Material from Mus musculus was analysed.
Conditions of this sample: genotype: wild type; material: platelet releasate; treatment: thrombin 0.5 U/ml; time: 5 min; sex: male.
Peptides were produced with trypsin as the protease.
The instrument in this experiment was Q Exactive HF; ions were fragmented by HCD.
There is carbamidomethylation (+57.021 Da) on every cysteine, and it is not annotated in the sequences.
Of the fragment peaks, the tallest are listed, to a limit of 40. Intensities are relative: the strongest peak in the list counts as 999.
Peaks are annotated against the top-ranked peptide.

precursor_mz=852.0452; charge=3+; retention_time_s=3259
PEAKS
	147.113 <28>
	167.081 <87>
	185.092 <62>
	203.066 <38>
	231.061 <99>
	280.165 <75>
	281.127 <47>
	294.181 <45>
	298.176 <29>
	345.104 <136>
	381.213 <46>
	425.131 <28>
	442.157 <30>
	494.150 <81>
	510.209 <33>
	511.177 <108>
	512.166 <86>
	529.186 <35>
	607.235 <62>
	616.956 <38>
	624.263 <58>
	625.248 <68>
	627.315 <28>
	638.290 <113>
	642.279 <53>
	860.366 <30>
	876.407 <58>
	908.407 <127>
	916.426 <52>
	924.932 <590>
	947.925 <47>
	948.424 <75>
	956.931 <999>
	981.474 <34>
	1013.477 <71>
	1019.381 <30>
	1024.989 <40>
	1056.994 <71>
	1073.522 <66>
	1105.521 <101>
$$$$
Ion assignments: 147.113 is y1, 167.081 is PS-H2O internal, 185.092 is PS internal, 203.066 is a2, 231.061 is b2, 280.165 is PSL-H2O internal, 294.181 is y2, 298.176 is PSL internal, 345.104 is b3, 381.213 is y3, 425.131 is b4-NH3, 442.157 is b4, 511.177 is b5-H2O, 512.166 is b5-NH3, 529.186 is b5, 624.263 is b6-H2O, 625.248 is b6-NH3, 642.279 is b6, 860.366 is y7, 876.407 is y15-CH4SO++, 908.407 is y15++, 947.925 is b17-H2O++, 948.424 is b17-H2O++ isotope, 956.931 is b17++, 981.474 is y17-CH4SO++, 1013.477 is y17++, 1024.989 is y18-CH4SO++, 1056.994 is y18++, 1073.522 is y19-CH4SO++, 1105.521 is y19++
Call: DDNPSLPPFERPEAEAM(+15.99)CTSFK
Estimated probability: 99%
Modifications: oxidation on M17
Theoretical neutral mass: 2553.1152 Da
Precursor error: -0.6 ppm
Explained intensity: 72%
Backbone bonds with an ion: 11 of 21
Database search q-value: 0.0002
Source protein: Albumin (Alb, P07724)
Position in protein: 131-152